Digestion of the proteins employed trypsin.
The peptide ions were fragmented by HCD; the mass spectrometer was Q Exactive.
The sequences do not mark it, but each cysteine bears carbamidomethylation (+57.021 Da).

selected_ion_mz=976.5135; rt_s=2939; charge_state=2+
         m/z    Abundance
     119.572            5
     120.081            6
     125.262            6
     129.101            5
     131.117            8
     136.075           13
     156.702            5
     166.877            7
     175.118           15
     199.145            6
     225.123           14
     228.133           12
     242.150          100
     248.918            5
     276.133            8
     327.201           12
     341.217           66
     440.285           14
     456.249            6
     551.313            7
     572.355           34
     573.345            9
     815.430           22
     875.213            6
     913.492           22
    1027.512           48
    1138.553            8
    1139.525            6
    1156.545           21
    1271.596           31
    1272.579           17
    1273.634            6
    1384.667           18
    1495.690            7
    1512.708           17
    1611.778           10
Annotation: 175.118 y1+ +R, 572.355 y5+, 815.430 y7+ +QD, 1027.512 y9+ +PD, 1156.545 y10+ +E, 1271.596 y11+ +D, 1384.667 y12+ +L, 1512.708 y13+ +Q, 1611.778 y14+ +V, 242.150 b2+ +LQ, 341.217 b3+ +V, 440.285 b4+ +V, 1138.553 y10-H2O+, 1139.525 y10-NH3+, 1495.690 y13-NH3+, 225.123 b2-NH3+, 551.313 b5-NH3+, 199.145 int VV, 228.133 int QV, 327.201 int QVV
Candidate peptides: {"LQVVQLDEPDQDGNLLR": "99%"}
Modified residues: none; Molecular formula: C83H138N24O30; Monoisotopic mass: 1951.0011 Da; Mass error: +5.8 ppm; Bonds covered: 10 of 16; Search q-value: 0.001; Precursor neutral mass: 1951.012 Da; Residues whose order the peaks leave open: L1-Q2, P9-D10, Q11-D12, G13-L16